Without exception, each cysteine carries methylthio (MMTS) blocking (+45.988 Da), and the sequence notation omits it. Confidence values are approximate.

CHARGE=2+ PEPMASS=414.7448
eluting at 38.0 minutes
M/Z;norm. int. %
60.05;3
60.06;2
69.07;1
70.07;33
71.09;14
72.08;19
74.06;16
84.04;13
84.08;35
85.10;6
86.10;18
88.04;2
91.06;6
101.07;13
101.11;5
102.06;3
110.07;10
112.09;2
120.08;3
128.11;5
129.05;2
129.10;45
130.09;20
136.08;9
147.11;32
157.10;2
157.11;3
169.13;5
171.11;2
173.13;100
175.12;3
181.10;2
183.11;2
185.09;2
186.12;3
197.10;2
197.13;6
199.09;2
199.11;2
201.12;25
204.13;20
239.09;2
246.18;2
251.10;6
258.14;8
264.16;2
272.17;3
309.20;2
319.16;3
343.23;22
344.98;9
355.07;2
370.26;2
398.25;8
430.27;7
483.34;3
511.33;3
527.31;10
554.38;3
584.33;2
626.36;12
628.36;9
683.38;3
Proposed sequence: TVTPSPVK (secure, 99%)
Modified residues: none
Calculated mass: 827.4753 Da
Matched intensity: 66%
Protein match: Nuclear ubiquitous casein and cyclin-dependent kinase substrate 1 (NUCKS1, Q9H1E3)
Protein positions: 177-184
Protein's organism: Homo sapiens
Neutral mass: 827.475 Da
Termini: one end was not made by the enzyme
Stretches of unproven order: T1-V2
Fragment ions: {"S immonium": 60.05, "P immonium": 70.07, "V immonium": 72.08, "a1": 74.06, "K-NH3 immonium": 84.08, "K immonium": 101.11, "y1-H2O": 129.10, "y1-NH3": 130.09, "y1": 147.11, "int PS-CO": 157.10, "int PV-CO": 169.13, "int TP-CO": 171.11, "a2": 173.13, "int TP-H2O": 181.10, "b2-H2O": 183.11, "int PS": 185.09, "int PV": 197.13, "int TP": 199.11, "b2": 201.12, "y2": 246.18, "y5++": 264.16, "y3": 343.23, "y4": 430.27, "y5": 527.31, "y6": 628.36}

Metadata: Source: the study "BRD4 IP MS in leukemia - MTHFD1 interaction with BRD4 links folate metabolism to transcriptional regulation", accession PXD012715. The sample comes from Homo sapiens. Conditions of this sample: strain: MV4-11; material: nuclear extract of leukemia cells; treatment: anti-BRD4 pull-down; extract: BRD4 immunopurification, on-bead digest. Digestion protease: trypsin. Run on Q Exactive, fragmented with HCD.